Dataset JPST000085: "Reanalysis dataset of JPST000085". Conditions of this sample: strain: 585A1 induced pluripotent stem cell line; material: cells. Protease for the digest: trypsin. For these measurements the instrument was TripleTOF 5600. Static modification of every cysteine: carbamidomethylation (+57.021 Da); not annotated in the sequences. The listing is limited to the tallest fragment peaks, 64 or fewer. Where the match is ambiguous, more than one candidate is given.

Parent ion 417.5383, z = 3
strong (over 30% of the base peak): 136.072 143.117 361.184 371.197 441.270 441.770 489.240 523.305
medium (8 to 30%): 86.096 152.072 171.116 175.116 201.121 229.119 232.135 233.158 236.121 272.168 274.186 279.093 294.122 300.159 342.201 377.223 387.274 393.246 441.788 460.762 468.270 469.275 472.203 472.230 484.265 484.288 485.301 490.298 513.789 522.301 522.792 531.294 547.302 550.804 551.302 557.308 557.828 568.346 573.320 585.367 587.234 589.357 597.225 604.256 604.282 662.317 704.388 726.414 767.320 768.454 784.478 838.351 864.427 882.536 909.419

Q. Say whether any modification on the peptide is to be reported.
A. No.

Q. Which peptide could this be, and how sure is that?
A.
  LDLAAYDQEGR: 99%

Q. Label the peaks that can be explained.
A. [(86.096, "imm L/I"), (175.116, "y(1)+"), (201.121, "a(2)+"), (229.119, "b(2)+"), (236.121, "y(4)-H2O++"), (294.122, "y(5)-NH3++"), (342.201, "b(3)+"), (361.184, "y(3)+"), (489.240, "y(4)+"), (587.234, "y(5)-NH3+"), (767.320, "y(6)+"), (909.419, "y(8)+")]

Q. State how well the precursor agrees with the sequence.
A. The m/z should be 417.5386 in theory, so the error is -0.6 ppm.

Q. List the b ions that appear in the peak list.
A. b2 and b3.

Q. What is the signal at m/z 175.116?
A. At m/z 175.116: y(1)+, corresponding to the last residue (R), charge 1+.